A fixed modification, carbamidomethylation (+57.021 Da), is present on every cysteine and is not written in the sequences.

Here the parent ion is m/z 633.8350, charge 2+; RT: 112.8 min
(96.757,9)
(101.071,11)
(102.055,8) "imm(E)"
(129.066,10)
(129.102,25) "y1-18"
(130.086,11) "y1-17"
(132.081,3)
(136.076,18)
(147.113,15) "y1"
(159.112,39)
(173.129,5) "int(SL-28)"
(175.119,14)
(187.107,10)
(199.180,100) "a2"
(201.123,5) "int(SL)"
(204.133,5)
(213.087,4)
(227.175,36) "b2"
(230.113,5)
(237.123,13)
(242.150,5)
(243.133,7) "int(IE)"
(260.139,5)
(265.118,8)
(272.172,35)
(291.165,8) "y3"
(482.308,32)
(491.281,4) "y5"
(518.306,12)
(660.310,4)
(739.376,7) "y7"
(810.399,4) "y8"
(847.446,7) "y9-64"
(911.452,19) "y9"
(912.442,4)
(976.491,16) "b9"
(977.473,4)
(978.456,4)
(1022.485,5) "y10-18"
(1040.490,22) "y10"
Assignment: LIETAM(ox)TSLGSK
ID confidence: secure, 99%
Not ruled out: none close
Formula: C53H95N13O20S
Bonds covered: 7 of 11
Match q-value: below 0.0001
Source protein: T-complex protein 1 subunit epsilon (TRIADDRAFT_37252, B3RQ14)
Location: 166-177
Neutral mass: 1265.655 Da

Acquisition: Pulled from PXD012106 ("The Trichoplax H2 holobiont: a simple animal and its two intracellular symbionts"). The sample was sourced from Trichoplax sp. H2. Experimental condition: material: whole animals. Peptides were produced with trypsin as the protease. Fragmentation by HCD; spectra measured on Q Exactive.